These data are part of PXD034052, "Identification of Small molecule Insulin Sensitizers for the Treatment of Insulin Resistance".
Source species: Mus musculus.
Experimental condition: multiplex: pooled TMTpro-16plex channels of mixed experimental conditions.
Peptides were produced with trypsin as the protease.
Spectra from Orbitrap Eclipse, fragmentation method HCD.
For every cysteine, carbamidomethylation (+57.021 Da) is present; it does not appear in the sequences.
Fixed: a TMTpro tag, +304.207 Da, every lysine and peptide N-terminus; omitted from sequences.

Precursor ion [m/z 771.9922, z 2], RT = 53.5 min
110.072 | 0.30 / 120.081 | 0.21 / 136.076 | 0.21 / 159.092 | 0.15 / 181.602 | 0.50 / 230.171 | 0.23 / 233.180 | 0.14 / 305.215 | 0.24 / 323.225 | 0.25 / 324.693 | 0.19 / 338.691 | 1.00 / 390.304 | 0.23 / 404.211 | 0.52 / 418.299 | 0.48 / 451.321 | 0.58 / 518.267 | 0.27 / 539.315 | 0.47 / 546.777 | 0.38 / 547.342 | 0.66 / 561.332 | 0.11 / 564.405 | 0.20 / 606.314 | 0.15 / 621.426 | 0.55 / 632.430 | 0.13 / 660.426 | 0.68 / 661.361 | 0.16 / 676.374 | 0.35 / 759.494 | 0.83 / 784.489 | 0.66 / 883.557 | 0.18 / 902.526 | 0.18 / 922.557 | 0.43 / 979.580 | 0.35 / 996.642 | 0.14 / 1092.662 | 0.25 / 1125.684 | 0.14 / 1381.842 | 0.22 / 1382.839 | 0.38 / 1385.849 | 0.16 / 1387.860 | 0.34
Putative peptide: LELVYGIK, 0.99
Formula: C61[13C]14H125N11[15N]4O18; Precursor mass error: +1.3 ppm; Observed mass: 1541.970 Da; Peptide ends: one end was not made by the enzyme; Order taken from the database: none
Explained peaks: b4 = 759.494; b3 = 660.426; b2 = 547.342; y4 = 784.489; y1 = 451.321; y3 = 621.426; b1 = 418.299; b5 = 922.557; b6 = 979.580; b7 = 1092.662; intact tag = 305.215; a1 = 390.304; immonium Y = 136.076; y2 = 564.405; y5 = 883.557; y7 = 1125.684; y6 = 996.642; a3 = 632.430